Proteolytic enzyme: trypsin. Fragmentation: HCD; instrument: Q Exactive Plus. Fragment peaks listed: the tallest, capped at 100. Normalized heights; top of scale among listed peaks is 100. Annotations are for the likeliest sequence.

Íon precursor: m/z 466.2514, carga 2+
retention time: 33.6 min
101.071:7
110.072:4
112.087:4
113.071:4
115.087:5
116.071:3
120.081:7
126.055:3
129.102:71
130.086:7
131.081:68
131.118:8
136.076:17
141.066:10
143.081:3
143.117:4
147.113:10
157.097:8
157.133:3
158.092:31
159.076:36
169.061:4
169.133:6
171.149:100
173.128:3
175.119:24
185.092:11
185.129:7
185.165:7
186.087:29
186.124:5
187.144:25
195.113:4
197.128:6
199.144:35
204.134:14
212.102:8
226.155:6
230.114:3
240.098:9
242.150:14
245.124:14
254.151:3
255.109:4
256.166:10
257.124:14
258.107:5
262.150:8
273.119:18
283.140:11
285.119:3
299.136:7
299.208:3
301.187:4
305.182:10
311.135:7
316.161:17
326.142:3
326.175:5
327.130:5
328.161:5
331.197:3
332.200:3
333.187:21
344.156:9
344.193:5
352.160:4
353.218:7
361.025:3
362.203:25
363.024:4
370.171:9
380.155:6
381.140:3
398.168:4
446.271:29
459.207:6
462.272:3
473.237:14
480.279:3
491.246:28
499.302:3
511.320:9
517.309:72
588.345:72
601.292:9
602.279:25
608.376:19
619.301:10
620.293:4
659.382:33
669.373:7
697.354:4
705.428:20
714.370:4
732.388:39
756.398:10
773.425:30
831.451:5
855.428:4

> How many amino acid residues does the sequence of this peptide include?
The peptide has 10 residues.

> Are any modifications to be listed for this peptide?
No, nothing to report.

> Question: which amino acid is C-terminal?
Residue: arginine (R).

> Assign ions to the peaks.
y1 +R = 175.119, y2 +S = 262.150, y3 +A = 333.187, y4 +L = 446.271, y5 +A = 517.309, y6 +A = 588.345, y7 +A = 659.382, y8 +N = 773.425, b2 +SA = 159.076, b3 +N = 273.119, b4 +A = 344.156, y1-NH3 = 158.092, y3-NH3 = 316.161, y5-H2O = 499.302, y8-NH3 = 756.398, b2-H2O = 141.066, b3-H2O = 255.109, b4-H2O = 326.142, b4-NH3 = 327.130, b5-NH3 = 398.168, a2 = 131.081, a3 = 245.124, AAL internal = 256.166, ANA internal = 257.124, ANAA internal = 328.161, imm(R-NH3) = 112.087

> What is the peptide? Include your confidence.
SANAAALASR
Assignment confidence: secure, 99%

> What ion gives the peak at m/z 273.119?
m/z 273.119 = b3; the first 3 residues (SAN), charge 1+.

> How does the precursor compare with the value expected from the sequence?
That is an error of 0.0 ppm, since the calculated m/z is 466.2514.

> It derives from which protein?
5-methyltetrahydropteroyltriglutamate--homocysteine methyltransferase 1 (MS1, O50008), residues 378 to 387 (other genes whose proteins hold it: 1).